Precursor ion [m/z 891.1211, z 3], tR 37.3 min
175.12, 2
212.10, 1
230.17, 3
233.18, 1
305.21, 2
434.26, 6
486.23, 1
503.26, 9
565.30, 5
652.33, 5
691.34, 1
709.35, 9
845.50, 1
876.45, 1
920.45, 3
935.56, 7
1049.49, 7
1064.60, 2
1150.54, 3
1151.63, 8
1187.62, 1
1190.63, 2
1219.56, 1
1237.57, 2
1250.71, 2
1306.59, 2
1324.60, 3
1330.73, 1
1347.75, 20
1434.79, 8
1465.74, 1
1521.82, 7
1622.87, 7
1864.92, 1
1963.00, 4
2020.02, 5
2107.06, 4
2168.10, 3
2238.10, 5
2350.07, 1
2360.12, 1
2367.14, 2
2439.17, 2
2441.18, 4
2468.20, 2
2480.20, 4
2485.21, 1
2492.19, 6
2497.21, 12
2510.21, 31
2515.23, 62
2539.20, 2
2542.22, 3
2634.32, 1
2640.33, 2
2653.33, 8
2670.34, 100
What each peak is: 175.12 = y1, 503.26 = y5, 935.56 = y6, 1064.60 = y7, 1151.63 = y8, 1250.71 = y9, 1347.75 = y10, 1434.79 = y11, 1521.82 = y12, 1622.87 = y13, 876.45 = y14++, 1963.00 = y16, 2020.02 = y17, 2107.06 = y18, 2238.10 = y19, 434.26 = b1, 565.30 = b2, 652.33 = b3, 709.35 = b4, 920.45 = b6, 1049.49 = b7, 1150.54 = b8, 1237.57 = b9, 1324.60 = b10, 486.23 = y5-NH3, 1330.73 = y10-NH3, 691.34 = b4-H2O, 1219.56 = b9-H2O, 1306.59 = b10-H2O, 2480.20 = b19-NH3, 845.50 = internal-PVSEK(tmtpro), 305.21 = intact tag
Candidate: (tmtpro)-EMSGPNETSSPVSEK(tmtpro)PSGSR
Probability correct: 0.99
Next best: nothing close
Mods: a TMTpro tag on the N-terminus and a TMTpro tag on K15; Chemical formula: C98[13C]14H185N27[15N]4O41S; Calculated mass: 2670.3416 Da; Explained intensity: 36%; Bonds covered: 15 of 19; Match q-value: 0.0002; From protein: SRC kinase signaling inhibitor 1 (Srcin1, A0ABK0LBK2); Protein positions: 1439-1458; Species: Rattus norvegicus; Stretches of unproven order: P5-N6, P16-S19

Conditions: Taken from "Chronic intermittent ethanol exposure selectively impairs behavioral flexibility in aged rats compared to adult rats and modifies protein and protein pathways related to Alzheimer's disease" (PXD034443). The sample comes from Rattus norvegicus. Conditions of this sample: material: hippocampus; time: young adult (8 weeks old at start); tmt mix: ethanol gavage and water gavage rats; fraction: 17. Protein cleavage by trypsin. Instrument = Q Exactive HF.